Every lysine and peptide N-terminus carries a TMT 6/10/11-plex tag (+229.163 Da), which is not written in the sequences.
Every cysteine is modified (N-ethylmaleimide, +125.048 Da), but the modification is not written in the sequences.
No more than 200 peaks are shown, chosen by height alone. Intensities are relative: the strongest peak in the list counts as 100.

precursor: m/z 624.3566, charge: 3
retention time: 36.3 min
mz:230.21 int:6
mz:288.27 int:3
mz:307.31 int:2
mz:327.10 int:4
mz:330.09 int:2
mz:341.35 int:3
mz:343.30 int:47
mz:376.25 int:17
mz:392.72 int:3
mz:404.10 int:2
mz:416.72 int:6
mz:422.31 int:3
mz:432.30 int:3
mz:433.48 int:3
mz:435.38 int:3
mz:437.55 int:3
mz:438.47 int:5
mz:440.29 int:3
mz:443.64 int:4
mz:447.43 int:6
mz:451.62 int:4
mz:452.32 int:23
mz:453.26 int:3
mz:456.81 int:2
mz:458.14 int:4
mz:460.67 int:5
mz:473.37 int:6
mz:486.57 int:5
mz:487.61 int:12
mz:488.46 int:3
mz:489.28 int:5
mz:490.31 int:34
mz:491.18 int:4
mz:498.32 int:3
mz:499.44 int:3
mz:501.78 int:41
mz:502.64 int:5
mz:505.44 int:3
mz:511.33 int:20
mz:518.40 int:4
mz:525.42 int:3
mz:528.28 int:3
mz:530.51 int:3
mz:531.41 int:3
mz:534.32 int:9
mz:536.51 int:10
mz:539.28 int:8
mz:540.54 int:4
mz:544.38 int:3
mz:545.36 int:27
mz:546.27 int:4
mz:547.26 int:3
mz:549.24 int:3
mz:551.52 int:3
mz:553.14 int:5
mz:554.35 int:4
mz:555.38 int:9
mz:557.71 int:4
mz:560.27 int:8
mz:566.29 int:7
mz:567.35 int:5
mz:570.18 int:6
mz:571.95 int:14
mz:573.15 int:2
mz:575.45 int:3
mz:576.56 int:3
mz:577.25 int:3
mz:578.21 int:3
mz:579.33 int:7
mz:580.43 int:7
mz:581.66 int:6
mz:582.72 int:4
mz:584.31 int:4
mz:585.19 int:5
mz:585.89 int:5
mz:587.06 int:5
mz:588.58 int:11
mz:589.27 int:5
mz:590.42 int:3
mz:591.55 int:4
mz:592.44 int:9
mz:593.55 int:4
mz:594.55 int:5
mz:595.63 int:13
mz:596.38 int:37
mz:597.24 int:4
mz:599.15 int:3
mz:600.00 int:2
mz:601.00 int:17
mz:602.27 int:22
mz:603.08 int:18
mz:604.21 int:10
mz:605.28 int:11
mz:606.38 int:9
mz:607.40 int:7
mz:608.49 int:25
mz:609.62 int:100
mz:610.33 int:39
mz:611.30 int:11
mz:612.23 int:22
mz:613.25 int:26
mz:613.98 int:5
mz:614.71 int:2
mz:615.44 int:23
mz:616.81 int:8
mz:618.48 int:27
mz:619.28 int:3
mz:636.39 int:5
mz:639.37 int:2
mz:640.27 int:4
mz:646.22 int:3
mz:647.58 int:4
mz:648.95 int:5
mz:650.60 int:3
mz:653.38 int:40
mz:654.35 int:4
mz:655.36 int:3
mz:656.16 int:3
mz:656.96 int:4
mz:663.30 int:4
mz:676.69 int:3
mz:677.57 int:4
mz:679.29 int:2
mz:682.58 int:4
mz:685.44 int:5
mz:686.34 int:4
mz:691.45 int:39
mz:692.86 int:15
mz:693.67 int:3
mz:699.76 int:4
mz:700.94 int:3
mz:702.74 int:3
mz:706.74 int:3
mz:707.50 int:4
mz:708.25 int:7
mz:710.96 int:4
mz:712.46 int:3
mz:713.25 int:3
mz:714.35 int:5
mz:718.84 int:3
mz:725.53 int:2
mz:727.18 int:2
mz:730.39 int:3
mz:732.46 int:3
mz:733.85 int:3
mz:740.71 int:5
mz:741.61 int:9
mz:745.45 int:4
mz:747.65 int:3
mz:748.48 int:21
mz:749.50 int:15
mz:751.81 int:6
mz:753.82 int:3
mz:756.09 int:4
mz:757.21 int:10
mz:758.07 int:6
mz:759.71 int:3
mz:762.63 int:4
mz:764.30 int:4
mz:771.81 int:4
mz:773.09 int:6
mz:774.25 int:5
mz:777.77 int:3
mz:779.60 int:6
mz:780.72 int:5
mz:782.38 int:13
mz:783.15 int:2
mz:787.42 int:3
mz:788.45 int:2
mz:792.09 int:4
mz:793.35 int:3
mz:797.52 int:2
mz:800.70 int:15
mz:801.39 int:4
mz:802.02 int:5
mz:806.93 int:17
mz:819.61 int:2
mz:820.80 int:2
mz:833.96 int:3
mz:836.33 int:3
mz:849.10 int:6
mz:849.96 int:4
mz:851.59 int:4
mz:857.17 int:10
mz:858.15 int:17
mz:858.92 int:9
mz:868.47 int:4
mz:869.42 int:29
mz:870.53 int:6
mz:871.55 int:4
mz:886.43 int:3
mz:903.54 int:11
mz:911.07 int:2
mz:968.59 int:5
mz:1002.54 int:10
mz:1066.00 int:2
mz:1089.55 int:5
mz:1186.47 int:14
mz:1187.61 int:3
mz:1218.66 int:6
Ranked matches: {"RALDFAVSEYNK": "near certain"}
Matched intensity: 35%; Protein's organism: Mus musculus; Measured neutral mass: 1870.048 Da; Order taken from the database: R1-D4, F5-A6
Annotated peaks: 376.25 is y1, 490.31 is y2, 653.38 is y3, 782.38 is y4, 869.42 is y5, 968.59 is y6, 1186.47 is y8, 685.44 is b4, 343.30 is b4(2+), 903.54 is b6, 452.32 is b6(2+), 1002.54 is b7, 501.78 is b7(2+), 545.36 is b8(2+), 1218.66 is b9, 609.62 is b9(2+), 691.45 is b10(2+), 748.48 is b11(2+), 536.51 is b8-H2O(2+), 601.00 is b9-H2O(2+), 618.48 is prec-H2O(3+), 491.18 is y2 M+1, 654.35 is y3 M+1, 870.53 is y5 M+1, 1187.61 is y8 M+1

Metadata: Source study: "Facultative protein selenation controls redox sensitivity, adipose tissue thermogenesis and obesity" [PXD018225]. The sample under study is from Mus musculus. Protease for the digest: trypsin. Spectra were recorded on LTQ Orbitrap Velos using CID fragmentation. Fragment tolerance: 0.5 m/z.